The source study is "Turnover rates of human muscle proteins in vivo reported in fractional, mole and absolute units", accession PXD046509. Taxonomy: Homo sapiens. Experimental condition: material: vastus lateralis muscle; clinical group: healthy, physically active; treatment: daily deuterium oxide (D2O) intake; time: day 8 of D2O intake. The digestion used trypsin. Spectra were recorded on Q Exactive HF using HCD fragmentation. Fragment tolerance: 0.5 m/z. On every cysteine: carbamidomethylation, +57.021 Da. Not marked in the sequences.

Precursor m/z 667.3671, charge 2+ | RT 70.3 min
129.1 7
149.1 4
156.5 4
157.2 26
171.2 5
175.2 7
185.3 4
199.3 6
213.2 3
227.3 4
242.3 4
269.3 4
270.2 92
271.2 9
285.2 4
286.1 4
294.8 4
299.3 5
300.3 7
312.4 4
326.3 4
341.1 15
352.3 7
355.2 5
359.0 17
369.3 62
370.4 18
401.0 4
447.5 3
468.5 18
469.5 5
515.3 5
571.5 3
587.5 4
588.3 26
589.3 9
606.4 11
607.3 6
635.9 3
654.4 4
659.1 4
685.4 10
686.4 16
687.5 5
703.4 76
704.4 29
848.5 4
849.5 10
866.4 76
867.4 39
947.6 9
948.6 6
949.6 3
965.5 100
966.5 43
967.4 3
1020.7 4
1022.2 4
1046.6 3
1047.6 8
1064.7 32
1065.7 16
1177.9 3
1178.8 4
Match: [Carbamyl]-LLVHQRMHTR, probability 40%
Measured neutral mass: 1332.720 Da
Annotated peaks: 175.2: y1 +R, 965.5: y7, 1064.7: y8 +V, 157.2: b1 +[Carbamyl]-L, 270.2: b2 +L, 369.3: b3 +V, 947.6: y7-H2O, 1046.6: y8-H2O, 1047.6: y8-NH3, 129.1: a1, 242.3: a2, 606.4: a5, 370.4: b3 isotope, 948.6: y7-H2O isotope, 966.5: y7 isotope, 1065.7: y8 isotope